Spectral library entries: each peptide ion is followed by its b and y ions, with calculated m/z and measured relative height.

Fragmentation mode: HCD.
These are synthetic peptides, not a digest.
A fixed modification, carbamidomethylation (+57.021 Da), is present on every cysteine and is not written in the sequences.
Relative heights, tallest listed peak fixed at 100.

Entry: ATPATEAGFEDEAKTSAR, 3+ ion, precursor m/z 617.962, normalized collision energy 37
173.0921 55 b2
175.1190 32 y1
246.1561 11 y2
270.1448 42 b3
281.6690 8 y5++
317.1876 15 y6++
333.1881 34 y3
341.1819 4 b4
381.7089 8 y7++
434.2358 100 y4
439.2223 20 y8++
442.2296 8 b5
503.7436 26 y9++
562.3307 63 y5
577.2778 34 y10++
605.7886 76 y11++
633.3679 77 y6
641.3071 99 y12++
642.3093 19 b7
705.8284 32 y13++
756.3522 49 y14++
762.4105 54 y7
791.8708 31 y15++
840.3972 6 y16++
877.4374 78 y8
1006.4800 83 y9
1153.5483 29 y10
1210.5698 70 y11
1281.6069 52 y12
1410.6495 10 y13
1511.6973 6 y14

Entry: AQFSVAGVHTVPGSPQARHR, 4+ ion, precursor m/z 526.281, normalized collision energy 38
175.1190 43 y1
200.1030 57 b2
312.1779 8 y2
347.1714 2 b3
382.7173 6 y6++
426.2334 2 y7++
448.2411 24 y12+++
454.7441 4 y8++
500.2710 6 y14+++
503.2705 100 y9++
523.9501 16 y15+++
552.8047 37 y10++
556.9729 2 y16+++
585.9836 5 y17+++
603.3286 69 y11++
671.8580 62 y12++
721.3922 7 y13++
749.9029 34 y14++
764.4274 4 y6
782.3994 2 b16++
785.4215 39 y15++
834.9557 4 y16++
851.4595 2 y7
878.4717 8 y17++
1005.5337 27 y9
1104.6021 2 y10
1205.6498 2 y11

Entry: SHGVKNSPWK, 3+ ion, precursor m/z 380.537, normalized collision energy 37
147.1128 22 y1
215.6261 7 y3++
225.0982 100 b2
259.1421 1 y4++
282.1197 79 b3
312.1666 4 b6++
316.1635 11 y5++
333.1921 33 y2
380.2110 2 y6++
381.1881 17 b4
430.2449 39 y3
458.2560 2 y8++
497.2487 1 b9++
509.2831 2 b5
517.2769 13 y4
623.3260 2 b6
631.3198 7 y5
710.3580 2 b7
759.4148 5 y6

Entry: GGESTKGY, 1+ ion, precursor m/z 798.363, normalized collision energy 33
115.0502 14 b2
244.0928 28 b3
331.1248 14 b4
367.1976 100 y3
432.1725 21 b5
468.2453 27 y4
555.2773 16 y5
560.2675 13 b6
617.2889 39 b7

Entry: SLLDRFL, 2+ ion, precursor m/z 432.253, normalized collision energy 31
201.1234 16 b2
279.1703 1 y2
435.2714 14 y3
550.2984 35 y4
585.3355 1 b5
663.3824 100 y5
776.4665 2 y6

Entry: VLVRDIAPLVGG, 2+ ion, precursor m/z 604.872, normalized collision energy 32
133.0608 7 y2
213.1598 4 b2
232.1292 15 y3
384.2423 11 b7++
432.7687 36 b8++
442.2660 13 y5
489.3108 4 b9++
538.8450 2 b10++
583.3562 3 b5
696.4403 7 b6
767.4774 83 b7
864.5302 2 b8
977.6143 100 b9
996.5837 3 y10
1076.6826 5 b10

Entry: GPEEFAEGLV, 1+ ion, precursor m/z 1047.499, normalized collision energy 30
155.0815 32 b2
284.1241 95 b3
413.1667 100 b4
560.2351 35 b5
631.2722 43 b6
760.3148 26 b7
817.3363 24 b8
930.4203 20 b9

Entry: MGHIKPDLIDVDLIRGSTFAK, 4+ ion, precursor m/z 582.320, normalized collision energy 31
147.1128 22 y1
183.1128 1 y3++
189.0692 3 b2
218.1499 12 y2
277.1526 2 y5++
326.1281 25 b3
332.6836 2 b6++
365.2183 3 y3
390.1971 12 b7++
439.2122 14 b4
446.7391 19 b8++
478.9366 2 y13+++
496.7980 24 y9++
503.2811 7 b9++
553.2980 1 y5
554.3115 19 y10++
560.7946 11 b10++
567.3072 5 b5
587.3245 9 y16+++
603.8457 32 y11++
610.3195 5 y6
621.0049 1 b17+++
630.0228 7 y17+++
654.6874 2 b18+++
661.3591 100 y12++
664.3599 3 b6
667.7175 4 y18+++
667.8423 7 b12++
713.4038 7 y19+++
717.9012 38 y13++
732.4109 21 y20+++
766.4206 3 y7
774.4432 14 y14++
779.3868 6 b7
831.9567 5 y15++
880.4831 23 y16++
887.4876 1 b16++
892.4709 16 b8
944.5306 5 y17++
981.5275 6 b18++
992.5887 2 y9
1001.0726 1 y18++
1005.5550 1 b9
1055.0616 3 b19++
1107.6157 4 y10
1206.6841 1 y11
1321.7111 3 y12